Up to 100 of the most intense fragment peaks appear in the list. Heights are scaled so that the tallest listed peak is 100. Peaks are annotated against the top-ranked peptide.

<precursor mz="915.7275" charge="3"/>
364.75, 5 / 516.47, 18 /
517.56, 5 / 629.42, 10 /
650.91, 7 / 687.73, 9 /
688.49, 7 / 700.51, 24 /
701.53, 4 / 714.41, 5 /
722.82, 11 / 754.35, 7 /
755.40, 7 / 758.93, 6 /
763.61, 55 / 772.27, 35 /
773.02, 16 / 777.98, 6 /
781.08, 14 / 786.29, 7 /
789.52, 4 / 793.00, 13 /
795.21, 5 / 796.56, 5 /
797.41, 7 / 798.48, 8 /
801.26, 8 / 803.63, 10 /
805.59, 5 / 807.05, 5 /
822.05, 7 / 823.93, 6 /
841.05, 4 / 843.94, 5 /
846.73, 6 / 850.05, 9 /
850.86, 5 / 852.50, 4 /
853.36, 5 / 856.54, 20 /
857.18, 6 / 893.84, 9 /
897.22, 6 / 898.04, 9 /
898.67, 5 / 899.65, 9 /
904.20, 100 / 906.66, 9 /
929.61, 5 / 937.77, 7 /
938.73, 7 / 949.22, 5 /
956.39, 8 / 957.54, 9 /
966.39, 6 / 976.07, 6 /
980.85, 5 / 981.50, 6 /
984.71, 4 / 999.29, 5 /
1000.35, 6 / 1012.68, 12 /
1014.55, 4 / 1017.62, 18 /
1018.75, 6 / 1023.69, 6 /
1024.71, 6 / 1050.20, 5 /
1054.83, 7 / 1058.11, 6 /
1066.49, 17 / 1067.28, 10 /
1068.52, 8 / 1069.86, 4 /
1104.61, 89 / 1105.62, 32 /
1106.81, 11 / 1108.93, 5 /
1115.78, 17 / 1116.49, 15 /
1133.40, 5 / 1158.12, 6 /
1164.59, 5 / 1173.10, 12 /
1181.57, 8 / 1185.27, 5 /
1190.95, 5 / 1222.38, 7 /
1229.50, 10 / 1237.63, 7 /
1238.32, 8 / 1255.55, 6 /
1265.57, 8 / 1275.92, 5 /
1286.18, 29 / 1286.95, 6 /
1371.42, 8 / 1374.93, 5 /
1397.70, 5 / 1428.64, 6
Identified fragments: 516.47 = y4, 629.42 = y5, 700.51 = y6, 1017.62 = y9, 1104.61 = y10, 687.73 = y14++, 781.08 = y16++, 1265.57 = y24++, 755.40 = b6, 999.29 = b8, 1371.42 = b12, 1428.64 = b13, 1115.78 = b22++, 1173.10 = b23++, 1229.50 = b24++, 1286.18 = b25++, 798.48 = y7-NH3, 853.36 = b7-NH3, 722.82 = b15-H3PO4++, 1066.49 = b22-H3PO4++, 517.56 = y4 iso1, 701.53 = y6 iso1, 1018.75 = y9 iso1, 1105.62 = y10 iso1
Candidates, best first: {"SKES[Phospho]NEDEGEGEGGGVSTTDALDLLR": 0.75, "S[Phospho]KESNEDEGEGEGGGVSTTDALDLLR": 0.25}
The site of the modification is ambiguous.

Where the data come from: The study asks which phosphorylation events depend on the kinase TAR1 in Chlamydomonas reinhardtii under photoautotrophic nitrogen-deficient conditions with air containing 5% CO2. Wild type, the tar1-1 mutant and a third line (C1, probably a complemented line) were sampled at 0, 0.5 and 6 h, with four replicates each, for phosphoproteomics. The sample: organism: Chlamydomonas reinhardtii; material: cells; genotype: wild type; medium: photoautotrophic, nitrogen-deficient, air with 5% CO2. The peptides result from digestion with trypsin. The spectra were recorded on LTQ Orbitrap. Fragment tolerance: 0.5 m/z.